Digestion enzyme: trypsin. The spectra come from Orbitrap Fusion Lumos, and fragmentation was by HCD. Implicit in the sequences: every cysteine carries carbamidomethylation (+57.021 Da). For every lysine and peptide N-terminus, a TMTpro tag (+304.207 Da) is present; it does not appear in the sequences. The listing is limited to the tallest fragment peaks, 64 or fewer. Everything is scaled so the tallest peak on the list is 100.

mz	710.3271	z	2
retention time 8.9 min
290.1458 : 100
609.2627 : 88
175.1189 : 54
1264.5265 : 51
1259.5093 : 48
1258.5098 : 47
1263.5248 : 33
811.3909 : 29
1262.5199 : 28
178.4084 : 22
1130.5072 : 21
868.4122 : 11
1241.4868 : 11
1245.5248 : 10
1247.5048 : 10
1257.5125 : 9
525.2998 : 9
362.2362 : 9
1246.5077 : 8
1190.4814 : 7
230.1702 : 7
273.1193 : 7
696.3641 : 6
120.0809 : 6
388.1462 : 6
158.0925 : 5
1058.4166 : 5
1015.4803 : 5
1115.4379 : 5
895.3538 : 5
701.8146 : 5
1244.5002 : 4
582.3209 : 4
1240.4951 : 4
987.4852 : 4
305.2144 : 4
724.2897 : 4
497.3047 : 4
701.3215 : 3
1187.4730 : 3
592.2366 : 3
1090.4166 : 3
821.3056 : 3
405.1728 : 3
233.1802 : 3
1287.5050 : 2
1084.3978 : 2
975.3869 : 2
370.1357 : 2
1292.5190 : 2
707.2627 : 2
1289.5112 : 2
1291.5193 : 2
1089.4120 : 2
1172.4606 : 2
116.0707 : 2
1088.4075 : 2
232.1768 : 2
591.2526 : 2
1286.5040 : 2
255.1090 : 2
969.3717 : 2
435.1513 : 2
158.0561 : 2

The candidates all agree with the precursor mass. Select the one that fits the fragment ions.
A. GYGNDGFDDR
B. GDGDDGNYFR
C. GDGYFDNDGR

Answer: A, GYGNDGFDDR. Series b and y, matched ions: 16 for A, 4 for B and 4 for C.

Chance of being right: 0.99
Peak assignments: 290.1458 [y2], 609.2627 [y5], 175.1189 [y1], 811.3909 [b5], 1130.5072 [b8], 868.4122 [b6], 1245.5248 [b9], 525.2998 [b2], 362.2362 [b1], 273.1193 [y2-NH3], 696.3641 [b4], 120.0809 [F immonium], 388.1462 [y3-NH3], 158.0925 [y1-NH3], 1058.4166 [y9], 1015.4803 [b7], 895.3538 [y8], 701.8146 [precursor-NH3²⁺], 582.3209 [b3], 987.4852 [a7], 305.2144 [cleaved tag], 724.2897 [y6], 497.3047 [a2], 701.3215 [precursor-H2O²⁺], 592.2366 [y5-NH3], 821.3056 [y7-NH3], 405.1728 [y3], 707.2627 [y6-NH3], 591.2526 [y5-H2O], 435.1513 [internal DGFD]